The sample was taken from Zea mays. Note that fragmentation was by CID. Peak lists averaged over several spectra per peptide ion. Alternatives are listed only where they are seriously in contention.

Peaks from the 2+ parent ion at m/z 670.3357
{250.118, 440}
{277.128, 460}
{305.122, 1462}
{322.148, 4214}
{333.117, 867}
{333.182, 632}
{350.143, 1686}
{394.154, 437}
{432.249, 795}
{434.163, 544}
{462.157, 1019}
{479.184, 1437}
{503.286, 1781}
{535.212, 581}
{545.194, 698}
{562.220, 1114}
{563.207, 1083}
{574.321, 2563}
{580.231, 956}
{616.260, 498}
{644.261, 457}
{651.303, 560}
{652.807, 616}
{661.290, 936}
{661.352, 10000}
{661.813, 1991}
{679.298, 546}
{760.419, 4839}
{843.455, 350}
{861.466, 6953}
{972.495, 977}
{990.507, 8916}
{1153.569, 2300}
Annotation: y3+ +ASR = 333.182 | y4+ +V = 432.249 | y5+ +A = 503.286 | y6+ +A = 574.321 | y7+ +S = 661.352 | y8+ +V = 760.419 | y9+ +T = 861.466 | y10+ +E = 990.507 | y11+ +Y = 1153.569 | b2+ +WY = 350.143 | b3+ +E = 479.184 | b4+ +T = 580.231 | b5+ +V = 679.298 | y9-H2O+ = 843.455 | y10-H2O+ = 972.495 | b4-H2O+ = 562.220 | b5-H2O+ = 661.290 | a2+ = 322.148 | a5+ = 651.303 | precursor-NH3++ = 661.813 | internal YET = 394.154
Top hit: WYETVSAAVASR, probability 99%
Calculated mass: 1338.6568 Da
Matched intensity: 86%
Order not fixed by the main ion series: A10-R12